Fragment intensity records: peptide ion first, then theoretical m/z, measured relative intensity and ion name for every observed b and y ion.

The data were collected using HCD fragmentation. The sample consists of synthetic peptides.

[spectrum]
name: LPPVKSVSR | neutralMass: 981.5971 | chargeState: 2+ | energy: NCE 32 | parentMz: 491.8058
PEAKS
• 175.119 — 2 "y1"
• 211.144 — 14 "b2"
• 262.151 — 2 "y2"
• 308.197 — 1 "b3"
• 386.737 — 19 "y7(2+)"
• 435.264 — 100 "y8(2+)"
• 448.251 — 5 "y4"
• 576.346 — 7 "y5"
• 675.415 — 4 "y6"
• 772.468 — 66 "y7"
• 869.520 — 3 "y8"

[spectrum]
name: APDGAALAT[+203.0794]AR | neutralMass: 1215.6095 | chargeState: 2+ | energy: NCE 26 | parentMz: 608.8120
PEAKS
• 169.097 — 30 "b2"
• 175.119 — 3 "y1"
• 246.156 — 7 "y2"
• 284.124 — 32 "b3"
• 341.146 — 28 "b4"
• 412.183 — 63 "b5"
• 483.220 — 36 "b6"
• 550.283 — 28 "y3"
• 573.293 — 62 "y10(2+)"
• 596.304 — 33 "b7"
• 621.320 — 82 "y4"
• 667.341 — 13 "b8"
• 734.404 — 70 "y5"
• 805.441 — 100 "y6"
• 876.479 — 21 "y7"
• 933.500 — 41 "y8"
• 1048.527 — 72 "y9"

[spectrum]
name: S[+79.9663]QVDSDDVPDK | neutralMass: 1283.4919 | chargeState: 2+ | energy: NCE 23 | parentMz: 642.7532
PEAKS
• 147.113 — 8 "y1"
• 296.064 — 19 "b2"
• 359.193 — 100 "y3"
• 395.133 — 18 "b3"
• 458.261 — 12 "y4"
• 495.225 — 9 "y9(2+)"
• 510.160 — 6 "b4"
• 573.288 — 4 "y5"
• 688.315 — 9 "y6"
• 775.347 — 25 "y7"
• 890.374 — 84 "y8"
• 926.314 — 11 "b8"
• 989.442 — 54 "y9"

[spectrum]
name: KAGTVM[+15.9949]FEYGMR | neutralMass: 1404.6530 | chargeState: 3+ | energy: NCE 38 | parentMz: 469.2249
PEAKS
• 175.119 — 34 "y1"
• 200.139 — 2 "b2"
• 257.161 — 6 "b3"
• 302.660 — 2 "b6(2+)"
• 306.159 — 3 "y2"
• 328.147 — 2 "y5(2+)"
• 358.208 — 6 "b4"
• 363.181 — 40 "y3"
• 457.277 — 61 "b5"
• 526.244 — 100 "y4"
• 604.312 — 15 "b6"
• 655.287 — 29 "y5"
• 751.381 — 3 "b7"
• 802.355 — 27 "y6"

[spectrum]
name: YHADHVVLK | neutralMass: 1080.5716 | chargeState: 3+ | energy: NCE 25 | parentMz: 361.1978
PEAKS
• 147.113 — 91 "y1"
• 229.670 — 11 "y4(2+)"
• 260.197 — 74 "y2"
• 298.200 — 43 "y5(2+)"
• 301.130 — 81 "b2"
• 312.630 — 70 "b5(2+)"
• 355.713 — 17 "y6(2+)"
• 359.265 — 68 "y3"
• 362.164 — 78 "b6(2+)"
• 372.167 — 7 "b3"
• 391.232 — 98 "y7(2+)"
• 411.698 — 41 "b7(2+)"
• 458.334 — 39 "y4"
• 459.761 — 100 "y8(2+)"
• 468.240 — 6 "b8(2+)"
• 487.194 — 17 "b4"
• 595.393 — 7 "y5"
• 624.253 — 57 "b5"
• 710.420 — 6 "y6"
• 723.321 — 15 "b6"
• 781.457 — 6 "y7"
• 822.389 — 6 "b7"

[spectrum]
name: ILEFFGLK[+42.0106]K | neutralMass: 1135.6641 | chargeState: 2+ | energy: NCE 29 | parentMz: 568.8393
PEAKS
• 147.113 — 4 "y1"
• 227.175 — 49 "b2"
• 317.218 — 19 "y2"
• 317.700 — 3 "y5(2+)"
• 356.218 — 15 "b3"
• 391.234 — 2 "y6(2+)"
• 430.302 — 4 "y3"
• 487.324 — 26 "y4"
• 503.286 — 3 "b4"
• 512.297 — 2 "y8(2+)"
• 634.392 — 32 "y5"
• 707.376 — 1 "b6"
• 781.461 — 46 "y6"
• 910.503 — 100 "y7"
• 1023.587 — 26 "y8"

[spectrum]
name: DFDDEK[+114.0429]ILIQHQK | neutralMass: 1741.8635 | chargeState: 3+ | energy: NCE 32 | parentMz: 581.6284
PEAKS
• 147.113 — 8 "y1"
• 263.103 — 36 "b2"
• 275.171 — 17 "y2"
• 327.190 — 7 "y5(2+)"
• 378.130 — 10 "b3"
• 383.732 — 7 "y6(2+)"
• 412.230 — 47 "y3"
• 432.672 — 1 "b6(2+)"
• 440.274 — 2 "y7(2+)"
• 493.157 — 6 "b4"
• 540.289 — 48 "y4"
• 561.343 — 15 "y8(2+)"
• 622.199 — 9 "b5"
• 625.864 — 10 "y9(2+)"
• 653.373 — 83 "y5"
• 683.378 — 21 "y10(2+)"
• 740.891 — 68 "y11(2+)"
• 766.457 — 100 "y6"
• 814.426 — 5 "y12(2+)"
• 864.337 — 18 "b6"
• 879.541 — 48 "y7"
• 977.421 — 13 "b7"
• 1090.505 — 5 "b8"
• 1121.679 — 4 "y8"

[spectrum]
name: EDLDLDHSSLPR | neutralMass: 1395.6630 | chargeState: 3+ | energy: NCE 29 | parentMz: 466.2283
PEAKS
• 175.119 — 10 "y1"
• 245.077 — 6 "b2"
• 272.172 — 14 "y2"
• 348.693 — 30 "y6(2+)"
• 385.256 — 4 "y3"
• 406.206 — 29 "y7(2+)"
• 462.749 — 39 "y8(2+)"
• 472.288 — 14 "y4"
• 520.262 — 100 "y9(2+)"
• 559.320 — 42 "y5"
• 576.804 — 30 "y10(2+)"
• 634.318 — 10 "y11(2+)"
• 696.379 — 13 "y6"
• 811.406 — 10 "y7"
• 924.490 — 2 "y8"

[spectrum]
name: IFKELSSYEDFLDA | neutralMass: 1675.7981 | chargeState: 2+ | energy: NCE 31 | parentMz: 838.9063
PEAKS
• 205.082 — 87 "y2"
• 261.160 — 43 "b2"
• 318.166 — 28 "y3"
• 389.255 — 11 "b3"
• 465.234 — 6 "y4"
• 484.758 — 3 "b8(2+)"
• 518.297 — 41 "b4"
• 549.279 — 5 "b9(2+)"
• 580.261 — 9 "y5"
• 606.793 — 53 "b10(2+)"
• 631.381 — 48 "b5"
• 680.327 — 9 "b11(2+)"
• 718.413 — 27 "b6"
• 794.383 — 3 "b13(2+)"
• 805.445 — 18 "b7"
• 968.509 — 17 "b8"
• 1097.551 — 15 "b9"
• 1159.515 — 3 "y10"
• 1212.578 — 100 "b10"
• 1359.647 — 50 "b11"
• 1416.653 — 6 "y12"
• 1472.731 — 5 "b12"

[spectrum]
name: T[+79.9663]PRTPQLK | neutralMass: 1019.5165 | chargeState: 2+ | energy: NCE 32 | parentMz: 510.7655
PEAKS
• 147.113 — 18 "y1"
• 260.197 — 12 "y2"
• 371.732 — 2 "y6(2+)"
• 420.259 — 100 "y7(2+)"
• 485.308 — 3 "y4"
• 586.356 — 2 "y5"
• 761.334 — 2 "b6"
• 839.510 — 2 "y7"
• 874.418 — 1 "b7"

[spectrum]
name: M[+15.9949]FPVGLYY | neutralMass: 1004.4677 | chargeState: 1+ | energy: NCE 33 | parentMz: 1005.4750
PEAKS
• 295.111 — 97 "b2"
• 345.145 — 46 "y2"
• 392.164 — 28 "b3"
• 491.232 — 21 "b4"
• 548.254 — 48 "b5"
• 661.338 — 45 "b6"
• 711.371 — 100 "y6"
• 824.401 — 14 "b7"

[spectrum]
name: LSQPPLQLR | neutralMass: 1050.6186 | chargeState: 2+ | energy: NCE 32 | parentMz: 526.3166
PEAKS
• 175.119 — 4 "y1"
• 201.123 — 12 "b2"
• 288.203 — 3 "y2"
• 313.703 — 8 "y5(2+)"
• 329.182 — 4 "b3"
• 362.229 — 25 "y6(2+)"
• 416.262 — 4 "y3"
• 529.346 — 3 "y4"
• 626.398 — 22 "y5"
• 723.451 — 100 "y6"
• 851.510 — 7 "y7"